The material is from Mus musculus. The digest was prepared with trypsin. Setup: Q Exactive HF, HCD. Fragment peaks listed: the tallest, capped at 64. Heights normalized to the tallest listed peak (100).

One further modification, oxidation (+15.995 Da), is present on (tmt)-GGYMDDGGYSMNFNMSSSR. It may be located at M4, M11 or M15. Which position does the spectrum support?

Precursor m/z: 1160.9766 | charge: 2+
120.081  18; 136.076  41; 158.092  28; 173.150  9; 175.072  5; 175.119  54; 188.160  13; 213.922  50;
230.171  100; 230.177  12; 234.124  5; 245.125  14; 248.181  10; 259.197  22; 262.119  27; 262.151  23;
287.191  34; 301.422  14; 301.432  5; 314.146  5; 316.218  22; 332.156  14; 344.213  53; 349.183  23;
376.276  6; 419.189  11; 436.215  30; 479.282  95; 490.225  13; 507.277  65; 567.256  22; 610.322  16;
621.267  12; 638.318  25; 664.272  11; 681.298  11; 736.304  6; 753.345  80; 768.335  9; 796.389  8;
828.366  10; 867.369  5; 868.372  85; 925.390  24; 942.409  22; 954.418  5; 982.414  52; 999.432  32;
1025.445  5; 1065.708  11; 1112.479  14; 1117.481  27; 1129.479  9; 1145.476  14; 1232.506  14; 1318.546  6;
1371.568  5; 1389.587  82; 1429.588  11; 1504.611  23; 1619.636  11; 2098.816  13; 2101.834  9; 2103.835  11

The modification sits at M11, so the peptide is (tmt)-GGYMDDGGYSM(ox)NFNMSSSR. Looking at y5 at 567.256, y6 at 681.298 and y8 at 942.409, the match is with M11, not with M15. What is seen for b5 at 753.345, b6 at 868.372 and b8 at 982.414 fits M11 and does not fit M4.

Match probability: 0.99
Fragment matches:
175.119: y1
262.151: y2
349.183: y3
436.215: y4
567.256: y5
681.298: y6
828.366: y7
942.409: y8
287.191: b1
344.213: b2
507.277: b3
638.318: b4
753.345: b5
868.372: b6
925.390: b7
982.414: b8
1145.476: b9
1232.506: b10
158.092: y1-NH3
245.125: y2-NH3
332.156: y3-NH3
419.189: y4-NH3
664.272: y6-NH3
1025.445: y9-CH4SO
1112.479: y10-CH4SO
1389.587: y13-CH4SO
1504.611: y14-CH4SO
1619.636: y15-CH4SO
1429.588: b12-CH4SO
259.197: a1
316.218: a2
479.282: a3
610.322: a4
954.418: a8
1117.481: a9
175.072: internal-SS
234.124: internal-NF-CO
262.119: internal-NF
120.081: imm(F)
136.076: imm(Y)
230.171: tag ion